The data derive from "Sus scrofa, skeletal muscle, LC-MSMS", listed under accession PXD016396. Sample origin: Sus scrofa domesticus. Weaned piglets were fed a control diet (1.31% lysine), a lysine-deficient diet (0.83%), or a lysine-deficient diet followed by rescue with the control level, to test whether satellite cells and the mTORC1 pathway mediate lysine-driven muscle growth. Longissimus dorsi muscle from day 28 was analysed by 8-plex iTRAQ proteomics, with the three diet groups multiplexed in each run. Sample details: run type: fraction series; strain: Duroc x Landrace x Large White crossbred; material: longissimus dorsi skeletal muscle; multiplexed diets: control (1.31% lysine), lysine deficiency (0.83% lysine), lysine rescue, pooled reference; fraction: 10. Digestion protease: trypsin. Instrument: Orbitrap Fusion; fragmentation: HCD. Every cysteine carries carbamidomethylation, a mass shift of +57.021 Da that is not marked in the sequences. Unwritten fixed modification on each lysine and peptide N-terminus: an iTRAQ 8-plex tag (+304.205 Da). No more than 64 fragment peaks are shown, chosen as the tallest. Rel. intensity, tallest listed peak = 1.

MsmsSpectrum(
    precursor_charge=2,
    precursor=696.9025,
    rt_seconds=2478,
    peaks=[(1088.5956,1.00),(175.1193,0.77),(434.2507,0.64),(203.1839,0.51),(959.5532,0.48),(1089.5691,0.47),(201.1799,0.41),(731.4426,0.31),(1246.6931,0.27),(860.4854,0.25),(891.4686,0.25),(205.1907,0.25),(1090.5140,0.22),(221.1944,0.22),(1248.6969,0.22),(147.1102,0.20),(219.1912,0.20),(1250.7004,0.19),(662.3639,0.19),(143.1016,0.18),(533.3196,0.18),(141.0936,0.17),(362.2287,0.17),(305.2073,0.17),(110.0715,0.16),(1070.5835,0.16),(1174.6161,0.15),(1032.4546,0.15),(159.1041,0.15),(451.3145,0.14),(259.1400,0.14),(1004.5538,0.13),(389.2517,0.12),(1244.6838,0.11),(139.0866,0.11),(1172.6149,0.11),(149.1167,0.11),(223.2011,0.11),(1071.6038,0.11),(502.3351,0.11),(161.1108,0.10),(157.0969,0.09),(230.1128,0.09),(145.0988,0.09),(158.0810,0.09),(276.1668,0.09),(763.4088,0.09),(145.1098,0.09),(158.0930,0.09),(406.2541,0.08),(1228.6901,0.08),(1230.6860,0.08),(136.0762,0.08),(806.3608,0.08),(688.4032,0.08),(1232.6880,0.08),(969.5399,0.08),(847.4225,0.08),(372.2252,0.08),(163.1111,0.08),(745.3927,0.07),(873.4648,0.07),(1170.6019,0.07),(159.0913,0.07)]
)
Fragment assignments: 175.1193 = y1; 434.2507 = b1; 959.5532 = y8; 731.4426 = y6; 860.4854 = y7; 891.4686 = b5; 662.3639 = b3; 533.3196 = b2; 259.1400 = y2-NH3; 1004.5538 = b6; 389.2517 = y3; 502.3351 = y4; 276.1668 = y2; 763.4088 = b4; 158.0930 = y1-NH3; 372.2252 = y3-NH3; 873.4648 = b5-H2O
Call: EVETQILTR
Chance of being right: 99%
Formula: C53[13C]7H105N16[15N]O20
Share of listed intensity explained: 33%
Protein's organism: Sus scrofa
Observed mass: 1391.790 Da
Cleavage: one end was not made by the enzyme
Stretches of unproven order: none